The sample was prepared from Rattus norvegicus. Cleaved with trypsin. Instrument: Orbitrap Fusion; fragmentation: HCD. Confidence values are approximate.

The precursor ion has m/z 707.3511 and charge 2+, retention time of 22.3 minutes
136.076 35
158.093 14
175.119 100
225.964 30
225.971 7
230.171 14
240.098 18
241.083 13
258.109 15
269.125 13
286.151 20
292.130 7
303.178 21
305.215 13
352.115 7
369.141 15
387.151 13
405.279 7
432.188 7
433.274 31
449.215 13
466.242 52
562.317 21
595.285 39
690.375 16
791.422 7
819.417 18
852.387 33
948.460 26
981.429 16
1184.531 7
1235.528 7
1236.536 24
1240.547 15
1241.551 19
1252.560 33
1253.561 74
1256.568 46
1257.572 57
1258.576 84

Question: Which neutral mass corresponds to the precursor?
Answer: Using (m/z − 1.00728) × 2, the mass is 1412.688 Da.

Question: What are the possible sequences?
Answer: [TMTpro]-QEQEEYQR
Probability correct: 0.99

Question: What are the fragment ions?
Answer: 136.08 = immonium Y | 158.09 = y1-NH3 | 175.12 = y1 | 240.10 = internal EQ-H2O | 258.11 = internal EQ | 286.15 = y2-NH3 | 292.13 = internal YQ | 303.18 = y2 | 305.22 = cleaved tag | 369.14 = internal EQE-H2O | 387.15 = internal EQE | 405.28 = a1 | 433.27 = b1 | 449.22 = y3-NH3 | 466.24 = y3 | 562.32 = b2 | 595.29 = y4 | 690.38 = b3 | 791.42 = a4 | 819.42 = b4 | 852.39 = y6 | 948.46 = b5 | 981.43 = y7

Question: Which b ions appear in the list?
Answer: b1, b2, b3, b4 and b5.

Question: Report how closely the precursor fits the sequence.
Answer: The error is +1.4 ppm relative to the theoretical m/z of 707.3501.

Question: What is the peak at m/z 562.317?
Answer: The signal at m/z 562.317 corresponds to b2, namely the first 2 residues (QE), charge 1+.

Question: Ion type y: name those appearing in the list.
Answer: y1, y2, y3, y4, y6 and y7.